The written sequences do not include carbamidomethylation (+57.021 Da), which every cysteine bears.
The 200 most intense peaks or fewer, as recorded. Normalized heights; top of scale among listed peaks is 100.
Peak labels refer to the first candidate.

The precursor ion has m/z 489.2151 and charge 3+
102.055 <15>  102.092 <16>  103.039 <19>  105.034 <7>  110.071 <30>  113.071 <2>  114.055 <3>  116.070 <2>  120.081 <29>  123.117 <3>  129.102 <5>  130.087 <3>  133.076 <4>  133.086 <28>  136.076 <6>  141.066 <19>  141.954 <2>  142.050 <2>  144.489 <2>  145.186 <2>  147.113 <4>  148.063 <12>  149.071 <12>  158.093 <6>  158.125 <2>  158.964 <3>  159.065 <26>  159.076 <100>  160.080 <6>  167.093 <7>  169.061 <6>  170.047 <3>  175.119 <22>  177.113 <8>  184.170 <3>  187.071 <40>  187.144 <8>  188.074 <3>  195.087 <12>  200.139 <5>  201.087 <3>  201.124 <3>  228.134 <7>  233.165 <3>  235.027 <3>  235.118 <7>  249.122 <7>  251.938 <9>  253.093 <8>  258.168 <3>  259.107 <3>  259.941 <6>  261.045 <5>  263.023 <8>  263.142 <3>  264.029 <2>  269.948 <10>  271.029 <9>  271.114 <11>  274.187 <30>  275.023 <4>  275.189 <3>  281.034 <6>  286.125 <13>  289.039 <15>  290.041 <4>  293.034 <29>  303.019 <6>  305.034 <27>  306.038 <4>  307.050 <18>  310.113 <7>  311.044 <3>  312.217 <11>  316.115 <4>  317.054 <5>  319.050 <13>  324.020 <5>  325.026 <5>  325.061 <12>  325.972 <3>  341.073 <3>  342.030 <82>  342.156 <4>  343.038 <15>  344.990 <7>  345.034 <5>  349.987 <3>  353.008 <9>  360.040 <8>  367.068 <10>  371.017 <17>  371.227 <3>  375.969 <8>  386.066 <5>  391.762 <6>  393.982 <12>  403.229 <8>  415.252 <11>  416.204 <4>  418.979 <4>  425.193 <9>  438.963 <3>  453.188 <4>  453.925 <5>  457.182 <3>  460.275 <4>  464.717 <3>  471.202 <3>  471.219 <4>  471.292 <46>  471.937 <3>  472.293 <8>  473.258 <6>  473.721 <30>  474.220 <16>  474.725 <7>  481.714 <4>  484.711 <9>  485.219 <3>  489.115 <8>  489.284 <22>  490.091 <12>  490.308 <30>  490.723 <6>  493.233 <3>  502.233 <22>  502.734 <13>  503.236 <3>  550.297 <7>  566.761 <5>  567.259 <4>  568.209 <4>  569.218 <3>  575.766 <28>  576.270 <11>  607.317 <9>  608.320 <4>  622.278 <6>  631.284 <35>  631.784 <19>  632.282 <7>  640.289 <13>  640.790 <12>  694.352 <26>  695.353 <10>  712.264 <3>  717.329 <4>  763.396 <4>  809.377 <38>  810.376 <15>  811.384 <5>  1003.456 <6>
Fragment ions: y1 +R (175.12), y2 +V (274.19), y3 +E (403.23), y4 +F (550.30), y5 +G (607.32), y6 +S (694.35), y7 +D (809.38), y8++ +H (473.72), y9 +G (1003.46), y9++ (502.23), y10++ +F (575.77), y11++ +E (640.29), b2 +DA (187.07), b3 +E (316.12), y1-NH3 (158.09), y8-H2O++ (464.72), y10-H2O++ (566.76), y11-H2O++ (631.28), b2-H2O (169.06), a2 (159.08), GHD internal (310.11), FGH internal (342.16), FGHD internal (457.18), imm. E (102.06), imm. H (110.07), imm. F (120.08), a2 iso1 (160.08), b2 iso1 (188.07), y2 iso1 (275.19), y8++ iso1 (474.22), y8++ iso2 (474.73), y9++ iso1 (502.73), y9++ iso2 (503.24), y10-H2O++ iso1 (567.26), y10++ iso1 (576.27), y5 iso1 (608.32), y11-H2O++ iso1 (631.78), y11-H2O++ iso2 (632.28), y11++ iso1 (640.79), y6 iso1 (695.35), y7 iso1 (810.38), y7 iso2 (811.38)
Sequence: DAEFGHDSGFEVR
Match confidence: confident
Modifications: none
Molecular formula: C63H88N18O23
Cleavages seen: 11 of 12
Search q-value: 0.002
Protein's organism: Mus musculus
Measured neutral mass: 1464.623 Da
Specificity: one end was not made by the enzyme
Residues the ladder does not order: D1-A2

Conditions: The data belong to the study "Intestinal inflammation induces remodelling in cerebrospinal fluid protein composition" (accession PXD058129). The sample under study is from Mus musculus. CSF (20 µL) enriched with PreOmics ENRICH-iST kit, trypsin digestion, desalting; EASY-nLC 1000 C18 column, 100 min gradient, Q Exactive data-dependent acquisition, label-free. Sample details: material: cerebrospinal fluid; extract: ENRICH-iST bead enrichment. The peptides come from proteins digested with trypsin. Note that the instrument was Q Exactive.